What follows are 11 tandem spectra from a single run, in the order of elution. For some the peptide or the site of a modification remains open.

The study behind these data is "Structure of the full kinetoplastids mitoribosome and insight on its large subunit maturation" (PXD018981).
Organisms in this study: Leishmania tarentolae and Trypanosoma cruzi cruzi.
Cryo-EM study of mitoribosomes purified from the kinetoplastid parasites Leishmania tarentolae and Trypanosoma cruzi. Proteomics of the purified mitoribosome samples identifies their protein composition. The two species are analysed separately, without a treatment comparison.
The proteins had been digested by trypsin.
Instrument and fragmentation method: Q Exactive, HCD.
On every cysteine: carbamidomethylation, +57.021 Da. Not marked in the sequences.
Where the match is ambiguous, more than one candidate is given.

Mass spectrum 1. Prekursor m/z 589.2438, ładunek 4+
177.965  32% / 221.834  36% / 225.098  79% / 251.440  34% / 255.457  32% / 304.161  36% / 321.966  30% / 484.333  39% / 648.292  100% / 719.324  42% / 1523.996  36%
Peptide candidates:
* SHSAAEDEHHSDSASSASQEER (confidence 60%)
Peak annotations: 304.161 y2; 648.292 y5; 719.324 y6; 225.098 b2

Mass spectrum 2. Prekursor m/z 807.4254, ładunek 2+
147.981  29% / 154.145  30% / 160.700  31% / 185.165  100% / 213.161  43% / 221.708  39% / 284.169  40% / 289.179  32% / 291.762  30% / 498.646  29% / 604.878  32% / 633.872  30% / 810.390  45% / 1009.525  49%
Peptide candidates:
* VITYQAKPHEYHK (confidence 90%)
Peak annotations: 284.169 y2; 810.390 y6; 1009.525 y8; 213.161 b2; 185.165 a2

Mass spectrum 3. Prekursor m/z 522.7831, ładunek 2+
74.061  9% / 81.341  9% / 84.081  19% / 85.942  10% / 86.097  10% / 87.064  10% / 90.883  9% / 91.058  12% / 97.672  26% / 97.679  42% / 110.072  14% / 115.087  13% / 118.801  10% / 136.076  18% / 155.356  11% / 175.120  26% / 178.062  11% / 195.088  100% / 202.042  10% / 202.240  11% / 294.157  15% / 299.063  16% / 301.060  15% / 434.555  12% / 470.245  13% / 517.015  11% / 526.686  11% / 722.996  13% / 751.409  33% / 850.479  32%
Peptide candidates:
* GHVAYITQR (confidence 90%)
Peak annotations: 175.120 y1; 751.409 y6; 850.479 y7; 195.088 b2; 294.157 b3; 74.061 imm. T; 86.097 imm. L/I; 110.072 imm. H; 136.076 imm. Y

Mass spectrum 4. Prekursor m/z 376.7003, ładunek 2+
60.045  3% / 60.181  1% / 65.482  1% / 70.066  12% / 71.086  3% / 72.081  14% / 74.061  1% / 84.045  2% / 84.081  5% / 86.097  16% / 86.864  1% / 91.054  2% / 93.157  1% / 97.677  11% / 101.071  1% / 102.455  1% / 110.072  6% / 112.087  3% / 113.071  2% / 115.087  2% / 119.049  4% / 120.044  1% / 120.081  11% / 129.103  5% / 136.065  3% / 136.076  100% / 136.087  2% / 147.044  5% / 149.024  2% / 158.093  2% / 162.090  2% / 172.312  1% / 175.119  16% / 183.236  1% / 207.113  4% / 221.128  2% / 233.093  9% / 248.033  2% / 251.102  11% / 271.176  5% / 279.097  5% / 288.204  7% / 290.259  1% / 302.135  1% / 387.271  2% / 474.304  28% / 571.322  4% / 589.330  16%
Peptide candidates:
* YDGAAKK (confidence 70%)
Peak annotations: 474.304 y5; 589.330 y6; 279.097 b2; 129.103 y1-H2O; 571.322 y6-H2O; 251.102 a2; 271.176 internal-AAK; 84.081 imm. K-NH3; 136.076 imm. Y

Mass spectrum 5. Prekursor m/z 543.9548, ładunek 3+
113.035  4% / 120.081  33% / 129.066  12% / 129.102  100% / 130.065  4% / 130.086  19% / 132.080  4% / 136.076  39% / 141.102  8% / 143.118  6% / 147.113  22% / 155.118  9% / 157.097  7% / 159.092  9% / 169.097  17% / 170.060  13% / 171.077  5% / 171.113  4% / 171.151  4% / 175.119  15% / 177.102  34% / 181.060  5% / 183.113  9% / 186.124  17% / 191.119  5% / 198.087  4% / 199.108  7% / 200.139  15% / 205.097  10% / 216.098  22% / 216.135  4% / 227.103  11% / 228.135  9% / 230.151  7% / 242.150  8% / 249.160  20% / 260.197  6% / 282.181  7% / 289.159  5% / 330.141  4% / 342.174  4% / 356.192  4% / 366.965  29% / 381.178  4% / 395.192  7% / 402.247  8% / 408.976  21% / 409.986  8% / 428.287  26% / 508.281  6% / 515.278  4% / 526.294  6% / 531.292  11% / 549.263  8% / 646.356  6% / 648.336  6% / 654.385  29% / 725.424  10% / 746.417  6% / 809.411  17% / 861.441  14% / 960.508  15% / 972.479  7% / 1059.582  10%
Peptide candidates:
* TNNLQVVDSKEINR (confidence 90%)
Peak annotations: 175.119 y1; 289.159 y2; 402.247 y3; 531.292 y4; 746.417 y6; 861.441 y7; 960.508 y8; 1059.582 y9; 216.098 b2; 330.141 b3; 198.087 b2-H2O
Probable second peptide in the scan: GFTKDVAGKAPEPAIK (3+), giving 147.113 y1; 205.097 b2; 260.197 y2; 428.287 y4; 648.336 b6; 654.385 y6; 725.424 y7

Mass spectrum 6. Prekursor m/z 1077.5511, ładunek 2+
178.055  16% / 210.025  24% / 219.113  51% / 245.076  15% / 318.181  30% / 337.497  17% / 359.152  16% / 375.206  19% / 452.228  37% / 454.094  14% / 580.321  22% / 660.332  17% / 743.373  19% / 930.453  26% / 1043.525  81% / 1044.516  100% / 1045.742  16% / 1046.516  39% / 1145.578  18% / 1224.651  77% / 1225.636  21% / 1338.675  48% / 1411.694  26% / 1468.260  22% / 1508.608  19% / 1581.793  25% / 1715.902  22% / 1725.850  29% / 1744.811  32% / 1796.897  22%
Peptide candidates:
* GKTAAGSSGVNPGEVVYKYNR (confidence 90%)
Peak annotations: 452.228 y3; 580.321 y4; 743.373 y5; 1224.651 y10; 1338.675 y11; 1581.793 y14; 1725.850 y16; 1796.897 y17; 660.332 b8; 930.453 b11; 1411.694 b16

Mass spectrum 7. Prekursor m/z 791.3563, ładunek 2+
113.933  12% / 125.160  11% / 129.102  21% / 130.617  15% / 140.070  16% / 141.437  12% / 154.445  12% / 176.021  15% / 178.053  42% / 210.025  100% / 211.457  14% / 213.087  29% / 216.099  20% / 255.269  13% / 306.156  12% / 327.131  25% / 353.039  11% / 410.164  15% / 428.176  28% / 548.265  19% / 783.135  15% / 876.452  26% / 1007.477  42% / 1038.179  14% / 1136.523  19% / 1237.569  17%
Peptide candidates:
* ETNTEMTNIENASK (confidence 90%)
Peak annotations: 548.265 y5; 1007.477 y9; 1136.523 y10; 1237.569 y11; 129.102 y1-H2O; 213.087 b2-H2O; 327.131 b3-H2O; 428.176 b4-H2O

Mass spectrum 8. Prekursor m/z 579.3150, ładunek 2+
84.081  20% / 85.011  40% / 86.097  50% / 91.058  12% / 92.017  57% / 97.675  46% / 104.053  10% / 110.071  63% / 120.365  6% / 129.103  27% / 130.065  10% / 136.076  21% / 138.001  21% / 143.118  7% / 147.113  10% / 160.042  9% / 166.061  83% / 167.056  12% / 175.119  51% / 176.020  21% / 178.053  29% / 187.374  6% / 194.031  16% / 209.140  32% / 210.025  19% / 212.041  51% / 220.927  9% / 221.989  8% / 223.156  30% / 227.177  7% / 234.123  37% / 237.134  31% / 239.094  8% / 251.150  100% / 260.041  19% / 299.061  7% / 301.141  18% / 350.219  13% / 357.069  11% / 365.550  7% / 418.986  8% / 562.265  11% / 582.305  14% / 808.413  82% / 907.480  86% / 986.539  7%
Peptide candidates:
* IHVGYYLHR (confidence 90%)
Peak annotations: 175.119 y1; 808.413 y6; 907.480 y7; 251.150 b2; 350.219 b3; 223.156 a2; 86.097 imm. L/I; 110.071 imm. H; 136.076 imm. Y

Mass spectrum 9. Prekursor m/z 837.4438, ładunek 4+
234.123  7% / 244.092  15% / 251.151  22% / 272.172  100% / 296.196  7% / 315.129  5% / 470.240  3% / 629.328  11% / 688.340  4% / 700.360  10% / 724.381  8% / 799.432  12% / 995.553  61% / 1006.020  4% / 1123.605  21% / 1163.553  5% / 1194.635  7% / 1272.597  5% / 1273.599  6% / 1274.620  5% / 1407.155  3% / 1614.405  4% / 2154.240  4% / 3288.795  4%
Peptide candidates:
* TALHHQLLRPAVTEEAAGDAAAGAPVVALEDPR (confidence 90%)
Peak annotations: 272.172 y2; 629.328 y5; 700.360 y6; 799.432 y7; 995.553 y9; 1123.605 y11; 1194.635 y12; 688.340 b6; 1006.020 b19^2; 244.092 internal-AGD; 251.151 internal-LH; 296.196 internal-PVV; 315.129 internal-AAGD

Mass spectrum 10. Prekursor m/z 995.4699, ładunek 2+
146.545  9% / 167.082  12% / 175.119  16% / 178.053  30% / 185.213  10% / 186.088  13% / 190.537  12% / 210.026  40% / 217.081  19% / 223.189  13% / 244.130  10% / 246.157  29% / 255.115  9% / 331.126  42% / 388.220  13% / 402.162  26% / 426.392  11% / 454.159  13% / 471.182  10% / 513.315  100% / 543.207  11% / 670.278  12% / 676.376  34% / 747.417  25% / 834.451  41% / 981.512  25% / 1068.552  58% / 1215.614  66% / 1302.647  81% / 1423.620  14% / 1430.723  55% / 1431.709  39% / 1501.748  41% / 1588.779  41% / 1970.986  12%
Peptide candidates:
* TDNASAQSFSFSAYPAVAR (confidence 99%)
Peak annotations: 175.119 y1; 246.157 y2; 513.315 y5; 676.376 y6; 747.417 y7; 834.451 y8; 981.512 y9; 1068.552 y10; 1215.614 y11; 1302.647 y12; 1430.723 y13; 1501.748 y14; 1588.779 y15; 217.081 b2; 331.126 b3; 402.162 b4; 471.182 b5-H2O; 543.207 b6-NH3; 670.278 b7-H2O; 186.088 internal-NA

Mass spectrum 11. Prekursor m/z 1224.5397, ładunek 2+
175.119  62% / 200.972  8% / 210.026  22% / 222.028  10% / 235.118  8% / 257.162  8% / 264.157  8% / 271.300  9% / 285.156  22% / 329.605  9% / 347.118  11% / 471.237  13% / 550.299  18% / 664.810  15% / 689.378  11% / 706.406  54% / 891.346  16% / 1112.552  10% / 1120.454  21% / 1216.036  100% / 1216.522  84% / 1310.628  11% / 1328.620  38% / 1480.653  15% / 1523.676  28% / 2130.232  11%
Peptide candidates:
* QGVWCYNPDSEQYDRFVER (confidence 90%)
Peak annotations: 175.119 y1; 550.299 y4; 706.406 y5; 1112.552 y8; 1328.620 y10; 664.810 y10^2; 285.156 b3; 471.237 b4; 1120.454 b9; 689.378 y5-NH3; 1310.628 y10-H2O; 1523.676 y12-NH3; 891.346 b7-NH3; 257.162 a3; 1216.036 precursor-NH3^2; 347.118 internal-WC